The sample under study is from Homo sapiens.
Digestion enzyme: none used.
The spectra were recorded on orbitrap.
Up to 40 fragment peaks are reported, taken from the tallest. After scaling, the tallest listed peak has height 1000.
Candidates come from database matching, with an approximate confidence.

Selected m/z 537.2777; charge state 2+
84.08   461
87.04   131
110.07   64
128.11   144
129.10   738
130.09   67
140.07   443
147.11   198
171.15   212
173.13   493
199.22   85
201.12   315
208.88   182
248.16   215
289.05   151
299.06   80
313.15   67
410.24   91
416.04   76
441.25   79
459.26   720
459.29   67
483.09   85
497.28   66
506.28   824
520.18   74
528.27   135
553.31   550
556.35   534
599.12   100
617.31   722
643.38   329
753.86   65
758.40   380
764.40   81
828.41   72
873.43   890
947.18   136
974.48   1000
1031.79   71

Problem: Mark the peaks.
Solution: 147.11: y1, 459.29: y4, 556.35: y5, 643.38: y6, 758.40: y7, 873.43: y8, 974.48: y9, 201.12: b2, 129.10: y1-H2O, 130.09: y1-NH3, 173.13: a2, 528.27: precursor-H2O²⁺, 410.24: internal PPSK, 84.08: imm(K-NH3)

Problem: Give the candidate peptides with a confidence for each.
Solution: VTDDSPPSKK [99%]

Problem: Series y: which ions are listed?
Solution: y1, y4, y5, y6, y7, y8 and y9.

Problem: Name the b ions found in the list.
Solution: b2.